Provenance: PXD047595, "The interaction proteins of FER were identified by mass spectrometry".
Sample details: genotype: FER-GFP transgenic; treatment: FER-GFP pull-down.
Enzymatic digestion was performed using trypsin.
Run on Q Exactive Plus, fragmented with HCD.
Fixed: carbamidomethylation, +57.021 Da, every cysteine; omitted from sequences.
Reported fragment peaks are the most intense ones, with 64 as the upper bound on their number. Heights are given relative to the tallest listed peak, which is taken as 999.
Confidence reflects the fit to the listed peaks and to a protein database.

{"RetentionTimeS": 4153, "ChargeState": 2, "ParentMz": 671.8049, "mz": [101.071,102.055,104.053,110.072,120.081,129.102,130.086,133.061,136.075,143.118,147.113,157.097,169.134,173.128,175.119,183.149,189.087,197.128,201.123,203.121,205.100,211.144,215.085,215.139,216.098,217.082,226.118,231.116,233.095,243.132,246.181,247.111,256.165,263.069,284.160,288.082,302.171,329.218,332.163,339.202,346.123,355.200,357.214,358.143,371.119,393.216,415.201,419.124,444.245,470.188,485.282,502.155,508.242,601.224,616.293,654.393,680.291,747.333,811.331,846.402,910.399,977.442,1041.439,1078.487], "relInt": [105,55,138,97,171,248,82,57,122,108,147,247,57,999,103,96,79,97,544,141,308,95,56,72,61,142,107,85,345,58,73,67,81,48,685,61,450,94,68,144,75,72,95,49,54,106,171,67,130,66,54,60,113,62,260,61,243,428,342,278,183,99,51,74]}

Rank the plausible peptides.
SLTMVMGDDM[Oxidation]VK, very strong, 99%

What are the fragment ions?
immonium M = 104.053; y(1)-H2O = 129.102; y(1)-NH3 = 130.086; y(1) = 147.113; a(2) = 173.128; int. LT-H2O = 197.128; b(2) = 201.123; int. MV-CO = 203.121; int. TM-CO = 205.100; int. TM-H2O = 215.085; int. LT = 215.139; int. MV = 231.116; int. TM = 233.095; y(2) = 246.181; int. M[Oxidation]V = 247.111; int. DM[Oxidation] = 263.069; b(3)-H2O = 284.160; int. GDD = 288.082; b(3) = 302.171; y(3)-CH4SO = 329.218; int. TMV = 332.163; y(3) = 393.216; b(4)-H2O = 415.201; int. MGDD = 419.124; y(4)-CH4SO = 444.245; y(4) = 508.242; y(6)-CH4SO = 616.293; y(6) = 680.291; y(7)-CH4SO = 747.333; y(7) = 811.331; y(8)-CH4SO = 846.402; y(8) = 910.399; y(9)-CH4SO = 977.442; y(9) = 1041.439; y(10)-CH4SO = 1078.487

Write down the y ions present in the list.
y1, y2, y3, y4, y6, y7, y8 and y9.